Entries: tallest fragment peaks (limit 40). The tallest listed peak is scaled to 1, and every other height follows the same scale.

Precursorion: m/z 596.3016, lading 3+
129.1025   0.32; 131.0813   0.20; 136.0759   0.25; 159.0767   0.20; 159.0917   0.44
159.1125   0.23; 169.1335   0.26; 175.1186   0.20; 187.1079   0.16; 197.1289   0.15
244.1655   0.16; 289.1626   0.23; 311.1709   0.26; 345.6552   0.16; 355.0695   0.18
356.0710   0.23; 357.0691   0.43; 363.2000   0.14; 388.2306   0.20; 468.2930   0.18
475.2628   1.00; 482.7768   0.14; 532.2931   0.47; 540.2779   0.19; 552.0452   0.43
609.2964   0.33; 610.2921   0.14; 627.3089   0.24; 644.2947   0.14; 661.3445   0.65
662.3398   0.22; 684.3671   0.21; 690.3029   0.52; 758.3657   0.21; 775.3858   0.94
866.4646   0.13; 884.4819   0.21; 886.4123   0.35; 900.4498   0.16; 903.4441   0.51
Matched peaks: y1 +R = 175.12; y2 +N = 289.16; y3 +V = 388.23; y4 +S = 475.26; y5 +W = 661.34; y6 +N = 775.39; y7 +Q = 903.44; b2 +AS = 159.08; b6 = 540.28; b7 +S = 627.31; y6-17 = 758.37; y7-17 = 886.41; b7-18 = 609.30; a2 = 131.08; int SV-28 = 159.11; int PV-28 = 169.13; int SV = 187.11; int PV = 197.13; int PVN = 311.17; imm. W = 159.09
Candidate peptides:
  ASPVNASASVQNWSVNR	0.99
Modified residues: none
Formula: C75H119N25O26
Explained intensity: 59%
Backbone bonds with an ion: 10 of 16
Protein match: Ubiquitin carboxyl-terminal hydrolase 42 (USP42, Q9H9J4)
Residues: 493-509

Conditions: The biological material was derived from Homo sapiens. Recorded for this sample: strain: HEK293T; material: cells. Enzyme: trypsin. Spectra were acquired by HCD fragmentation.